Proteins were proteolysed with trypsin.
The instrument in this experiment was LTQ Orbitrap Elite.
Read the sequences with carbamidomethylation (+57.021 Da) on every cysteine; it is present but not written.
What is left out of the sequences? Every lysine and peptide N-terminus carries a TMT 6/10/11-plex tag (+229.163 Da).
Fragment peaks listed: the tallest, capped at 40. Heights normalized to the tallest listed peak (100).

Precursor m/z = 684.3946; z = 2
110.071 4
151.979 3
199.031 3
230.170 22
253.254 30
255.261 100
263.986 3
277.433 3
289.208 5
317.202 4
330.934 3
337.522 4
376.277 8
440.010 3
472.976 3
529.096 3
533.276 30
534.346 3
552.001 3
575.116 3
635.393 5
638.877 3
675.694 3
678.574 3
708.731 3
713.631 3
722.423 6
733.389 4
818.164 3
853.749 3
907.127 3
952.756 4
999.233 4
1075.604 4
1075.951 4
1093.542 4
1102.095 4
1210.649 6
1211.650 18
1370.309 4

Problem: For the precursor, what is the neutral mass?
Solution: Evaluating 2 × (m/z − 1.00728) gives 1366.775 Da.

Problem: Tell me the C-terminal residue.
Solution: Lysine [K].

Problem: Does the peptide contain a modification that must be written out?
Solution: No.

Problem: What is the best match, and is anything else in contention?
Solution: STDLSTGTK
Posterior probability: 99%

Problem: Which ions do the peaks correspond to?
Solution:
m/z 230.17: whole tag
m/z 289.21: a1
m/z 317.20: b1
m/z 376.28: y1
m/z 533.28: b3
m/z 534.35: y3
m/z 635.39: y4
m/z 722.42: y5
m/z 733.39: b5

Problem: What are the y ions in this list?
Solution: y1, y3, y4 and y5.